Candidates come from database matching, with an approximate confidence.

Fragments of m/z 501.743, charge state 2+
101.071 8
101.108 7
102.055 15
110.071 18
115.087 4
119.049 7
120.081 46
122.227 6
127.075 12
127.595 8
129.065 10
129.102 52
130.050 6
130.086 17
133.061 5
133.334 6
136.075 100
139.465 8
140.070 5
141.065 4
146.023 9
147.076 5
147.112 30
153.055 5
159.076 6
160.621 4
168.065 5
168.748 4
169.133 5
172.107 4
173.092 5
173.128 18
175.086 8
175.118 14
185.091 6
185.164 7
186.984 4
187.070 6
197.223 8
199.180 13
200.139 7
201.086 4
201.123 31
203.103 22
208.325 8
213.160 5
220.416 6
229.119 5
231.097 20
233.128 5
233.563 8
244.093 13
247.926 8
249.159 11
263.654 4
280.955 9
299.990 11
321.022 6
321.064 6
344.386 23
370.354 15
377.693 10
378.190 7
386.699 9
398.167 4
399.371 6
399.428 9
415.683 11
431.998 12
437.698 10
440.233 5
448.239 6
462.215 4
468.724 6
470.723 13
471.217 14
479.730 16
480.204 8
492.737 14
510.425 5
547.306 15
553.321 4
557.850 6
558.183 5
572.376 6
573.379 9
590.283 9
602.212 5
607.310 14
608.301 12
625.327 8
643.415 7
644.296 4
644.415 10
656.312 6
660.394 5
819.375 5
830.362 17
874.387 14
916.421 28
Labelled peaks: 129.102: y1-H2O | 120.081: imm(F) | 147.112: y1 | 203.103: a2 | 231.097: b2 | 130.086: y1-NH3 | 102.055: imm(E) | 607.310: y5-H2O | 492.737: precursor-H2O 2+ | 608.301: y5-NH3 | 377.693: y6-H2O 2+ | 386.699: y6 2+ | 625.327: y5 | 101.108: imm(K) | 378.190: y6-NH3 2+
Potential peptides:
1) TEFDVILK and a calcium ion in place of two protons (+37.947 Da), position not fixed by the fragments - 30%
Precursor neutral mass: 1001.471 Da

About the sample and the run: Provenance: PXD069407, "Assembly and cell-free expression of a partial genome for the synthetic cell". Conditions of this sample: material: cell-free expression reaction (PURE system); time: 16 h at 37 °C; extract: tryptic digest. Digestion of the proteins employed trypsin. For these measurements the instrument was Q Exactive.